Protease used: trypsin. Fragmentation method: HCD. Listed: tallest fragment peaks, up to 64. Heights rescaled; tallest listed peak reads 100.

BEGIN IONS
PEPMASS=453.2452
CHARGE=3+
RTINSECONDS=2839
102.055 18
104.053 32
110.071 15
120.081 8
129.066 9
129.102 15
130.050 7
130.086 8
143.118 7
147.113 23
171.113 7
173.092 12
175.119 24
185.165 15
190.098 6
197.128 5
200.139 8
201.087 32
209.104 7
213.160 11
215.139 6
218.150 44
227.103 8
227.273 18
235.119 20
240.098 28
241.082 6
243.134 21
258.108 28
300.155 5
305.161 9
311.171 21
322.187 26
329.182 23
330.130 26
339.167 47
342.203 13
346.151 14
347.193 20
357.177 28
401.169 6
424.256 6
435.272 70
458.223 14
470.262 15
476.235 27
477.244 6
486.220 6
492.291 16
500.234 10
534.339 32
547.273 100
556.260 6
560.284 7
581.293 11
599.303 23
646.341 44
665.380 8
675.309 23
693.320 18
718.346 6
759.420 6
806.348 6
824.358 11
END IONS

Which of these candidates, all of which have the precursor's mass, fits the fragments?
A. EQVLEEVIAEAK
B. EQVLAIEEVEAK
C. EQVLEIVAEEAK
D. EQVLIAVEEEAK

Choice C, EQVLEIVAEEAK. b and y ions that find a matching peak: 8 for A, 6 for B, 11 for C and 7 for D.

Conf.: very strong
Peak annotations: [(147.113, "y1+"), (218.150, "y2+"), (347.193, "y3+"), (476.235, "y4+"), (547.273, "y5+"), (646.341, "y6+"), (759.420, "y7+"), (258.108, "b2+"), (357.177, "b3+"), (470.262, "b4+"), (599.303, "b5+"), (129.102, "y1-H2O+"), (130.086, "y1-NH3+"), (200.139, "y2-H2O+"), (458.223, "y4-H2O+"), (240.098, "b2-H2O+"), (241.082, "b2-NH3+"), (339.167, "b3-H2O+"), (581.293, "b5-H2O+"), (102.055, "a1+"), (329.182, "a3+"), (143.118, "int VA-CO"), (171.113, "int VA"), (173.092, "int AE-CO"), (185.165, "int VL-CO"), (201.087, "int AE"), (213.160, "int VL"), (215.139, "int LE-CO"), (243.134, "int LE"), (300.155, "int VAE"), (330.130, "int AEE"), (342.203, "int VLE"), (401.169, "int AEEA")]